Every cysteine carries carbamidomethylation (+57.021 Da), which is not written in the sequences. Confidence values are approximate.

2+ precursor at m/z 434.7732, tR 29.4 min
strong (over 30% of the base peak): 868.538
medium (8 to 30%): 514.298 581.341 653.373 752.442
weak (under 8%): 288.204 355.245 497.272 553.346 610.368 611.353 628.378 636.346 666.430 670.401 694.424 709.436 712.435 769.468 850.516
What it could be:
* VVRPEIR, 98%
Modifications: none
Chemical formula: C38H69N13O10
Protein: Internal (Core) protein (A0A6M4B765)
Residues: 662-668
Measured neutral mass: 867.532 Da
Order not shown by the fragments: P4-E5
What each peak is: 868.54 -> parent, 581.34 -> b5, 514.30 -> y4, 653.37 -> y5-NH3, 752.44 -> y6-NH3, 288.20 -> y2, 553.35 -> a5, 694.42 -> b6, 355.25 -> b3, 666.43 -> a6, 497.27 -> y4-NH3, 670.40 -> y5, 769.47 -> y6

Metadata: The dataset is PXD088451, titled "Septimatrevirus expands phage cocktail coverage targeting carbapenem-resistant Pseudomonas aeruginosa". The proteins underwent trypsin digestion. Instrument: timsTOF HT.